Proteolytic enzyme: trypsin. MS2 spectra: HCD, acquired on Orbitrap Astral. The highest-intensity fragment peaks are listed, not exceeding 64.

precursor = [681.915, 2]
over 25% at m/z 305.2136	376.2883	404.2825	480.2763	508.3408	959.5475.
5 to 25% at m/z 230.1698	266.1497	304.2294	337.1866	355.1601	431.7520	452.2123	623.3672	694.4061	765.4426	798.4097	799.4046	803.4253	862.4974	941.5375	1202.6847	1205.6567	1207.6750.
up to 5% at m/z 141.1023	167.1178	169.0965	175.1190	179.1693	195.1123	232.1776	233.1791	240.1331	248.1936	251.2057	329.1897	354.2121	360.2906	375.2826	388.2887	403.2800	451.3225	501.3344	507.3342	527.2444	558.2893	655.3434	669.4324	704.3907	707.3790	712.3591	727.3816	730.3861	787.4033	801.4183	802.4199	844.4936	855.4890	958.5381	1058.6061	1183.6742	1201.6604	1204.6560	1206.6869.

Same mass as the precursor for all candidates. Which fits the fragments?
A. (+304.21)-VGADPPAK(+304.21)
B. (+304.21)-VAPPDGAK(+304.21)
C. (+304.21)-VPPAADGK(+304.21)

(+304.21)-VPPAADGK(+304.21) (C).

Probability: 99%
Assigned peaks: 141.1023 int(PA-CO); 167.1178 int(PP-CO); 169.0965 int(PA); 195.1123 int(PP); 240.1331 int(PAA); 266.1497 int(PPA); 305.2136 cleaved tag; 337.1866 int(PPAA); 355.1601 int(PAAD); 376.2883 a1; 404.2825 b1; 431.7520 y6++; 451.3225 y1; 452.2123 int(PPAAD); 480.2763 y7++; 501.3344 b2; 508.3408 y2; 623.3672 y3; 669.4324 b4; 694.4061 y4; 765.4426 y5; 855.4890 b6; 862.4974 y6; 941.5375 y7-H2O; 959.5475 y7